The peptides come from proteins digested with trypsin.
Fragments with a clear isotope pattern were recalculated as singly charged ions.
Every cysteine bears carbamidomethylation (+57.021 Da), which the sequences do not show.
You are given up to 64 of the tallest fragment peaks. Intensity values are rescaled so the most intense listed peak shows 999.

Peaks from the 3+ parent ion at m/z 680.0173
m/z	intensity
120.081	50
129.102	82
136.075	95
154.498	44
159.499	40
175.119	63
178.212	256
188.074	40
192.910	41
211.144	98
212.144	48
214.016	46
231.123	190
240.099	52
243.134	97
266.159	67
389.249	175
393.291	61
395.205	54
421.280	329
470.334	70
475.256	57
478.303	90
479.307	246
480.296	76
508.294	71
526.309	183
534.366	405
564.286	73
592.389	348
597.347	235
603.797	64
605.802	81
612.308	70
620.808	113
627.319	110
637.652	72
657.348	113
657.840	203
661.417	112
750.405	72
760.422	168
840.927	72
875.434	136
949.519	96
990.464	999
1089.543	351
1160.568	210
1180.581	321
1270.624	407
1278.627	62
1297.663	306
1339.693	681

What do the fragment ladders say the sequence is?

The precursor sits at m/z 680.0173 with charge 3+, so the neutral mass is 2037.030 Da.

y series | from C-terminus | start H2O + H+ (19.018):
y1 175.119: +156.101 = R
y3 389.249: +214.130 = a gap (could be L/I + T, in either order)
y4 526.309: +137.060 = H
y5 597.347: +71.038 = A
y6 760.422: +163.075 = Y
y7 875.434: +115.012 = D
y8 990.464: +115.030 = D
y9 1089.543: +99.079 = V
y10 1160.568: +71.025 = A
Mass difference, last y ion to MH+: 877.47 = a gap of unknown composition

Reading from the N-terminal end, the b series starts at a proton (1.007):
b2 266.159: +265.152 = a gap (could be H + K, in either order)
b3 395.205: +129.046 = E
b4 508.294: +113.089 = L/I
b6 750.405: +242.111 = a gap (could be E + L/I, or N + Q, in either order)
b8 949.519: +199.114 = a gap (could be A + K, or A + Q, in either order)
b(n) 1278.627: +329.108 = a gap of unknown composition

Joining the ladders at b 750.405 and y 1160.568: 128.07 = Q

These steps get as far as [265.152 Da]EL[242.111 Da]QAVDDYAH[214.130 Da]R, leaving the gaps open. L is written for L/I.

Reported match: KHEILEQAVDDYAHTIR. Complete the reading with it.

KH accounts for the 265.152 gap (calc. 265.154).
LE accounts for the 242.111 gap (calc. 242.127).
TI accounts for the 214.130 gap (calc. 214.132).
Total: 2037.028 Da calculated, 2037.030 Da from the precursor.

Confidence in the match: almost certain, 99%
What each peak is:
ion	m/z
y1	175.119
y3	389.249
y4	526.309
y5	597.347
y6	760.422
y7	875.434
y8	990.464
y9	1089.543
y10	1160.568
b2	266.159
b3	395.205
b4	508.294
b6	750.405
b8	949.519
b8++	475.256
b11	1278.627
y11-H2O	1270.624
a4	480.296
int EI	243.134
imm(Y)	136.075